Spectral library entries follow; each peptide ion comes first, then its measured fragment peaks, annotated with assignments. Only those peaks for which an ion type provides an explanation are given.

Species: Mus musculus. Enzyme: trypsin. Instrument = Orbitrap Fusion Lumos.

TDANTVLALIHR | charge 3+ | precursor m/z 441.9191
110.072 <0.63> imm(H)
175.119 <0.60> y1
189.087 <0.36> a2
217.083 <0.59> b2
295.152 <0.20> y2-NH3
312.181 <0.35> y2
402.164 <0.22> b4
425.262 <0.34> y3
538.346 <0.39> y4
609.386 <0.96> y5
722.468 <1.00> y6
821.543 <0.31> y7
P(correct): 99%

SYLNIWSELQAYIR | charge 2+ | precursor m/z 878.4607
136.077 <0.27> imm(Y)
159.093 <0.21> imm(W)
175.120 <0.41> y1
200.141 <0.13> int(LN-CO)
223.109 <0.96> a2
228.135 <0.41> int(LN)
251.104 <0.52> b2
288.203 <0.10> y2
364.190 <0.12> b3
391.201 <0.13> int(YLN)
438.239 <0.09> y7-NH3^2+
650.363 <0.13> y5
763.449 <0.25> y6
892.497 <0.23> y7
979.524 <0.69> y8
1165.608 <1.00> y9
1392.721 <0.16> y11
P(correct): 99%

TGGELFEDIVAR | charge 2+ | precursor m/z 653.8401
102.056 <0.16> imm(E)
115.051 <0.11> int(GG)
120.081 <0.21> imm(F)
131.082 <0.20> a2
141.067 <0.05> b2-H2O
158.094 <0.06> y1-NH3
159.078 <0.49> b2
175.120 <0.36> y1
187.072 <0.30> int(GE)
198.088 <0.11> b3-H2O
215.140 <0.07> int(EL-CO)
216.099 <0.52> b3
229.129 <0.11> y2-NH3
233.167 <0.09> int(LF-CO)
243.136 <0.11> int(EL)
244.094 <0.20> int(GGE)
245.078 <0.04> int(ED)
246.157 <0.17> y2
249.126 <0.05> int(FE-CO)
261.161 <0.06> int(LF)
277.120 <0.06> int(FE)
300.157 <0.06> int(GEL)
317.147 <0.13> a4
327.133 <0.07> b4-H2O
328.198 <0.08> y3-NH3
345.143 <0.24> b4
345.227 <0.14> y3
358.163 <0.10> int(EDI)
392.147 <0.23> int(FED)
430.234 <0.04> a5
440.215 <0.05> b5-H2O
458.231 <0.04> b5
458.310 <0.61> y4
505.234 <0.14> int(LFED)
556.312 <0.04> y5-NH3
573.338 <0.35> y5
684.373 <0.07> y6-H2O
702.381 <0.57> y6
849.449 <1.00> y7
962.536 <0.51> y8
1091.581 <0.05> y9
1148.597 <0.13> y10
1205.635 <0.06> y11
P(correct): 99%

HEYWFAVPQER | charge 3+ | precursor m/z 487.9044
110.071 <0.33> imm(H)
120.081 <0.43> imm(F)
159.092 <0.11> imm(W)
175.120 <0.24> y1
226.120 <0.18> int(PQ)
239.116 <0.13> a2
265.142 <0.22> y4^2+
267.111 <0.39> b2
412.162 <0.14> b3-H2O
430.176 <0.13> b3
432.224 <0.14> y3
512.251 <0.12> y4-NH3
529.276 <1.00> y4
588.256 <0.11> a4
616.258 <0.07> b4
763.323 <0.12> b5
P(correct): 99%

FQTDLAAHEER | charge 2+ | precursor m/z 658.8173
101.071 <0.03> imm(Q)
110.072 <0.19> imm(H)
120.081 <1.00> imm(F)
175.120 <0.16> y1
209.104 <0.04> int(AH)
217.083 <0.02> int(TD)
259.109 <0.08> b2-NH3
267.108 <0.04> int(HE)
276.136 <0.19> b2
280.141 <0.04> int(AAH)
304.163 <0.15> y2
413.217 <0.04> y7^2+
433.206 <0.06> y3
553.243 <0.06> y4-NH3
570.265 <0.13> y4
641.304 <0.22> y5
712.342 <0.31> y6
825.426 <0.33> y7
940.455 <0.15> y8
1024.476 <0.02> y9-NH3
1041.499 <0.36> y9
P(correct): 99%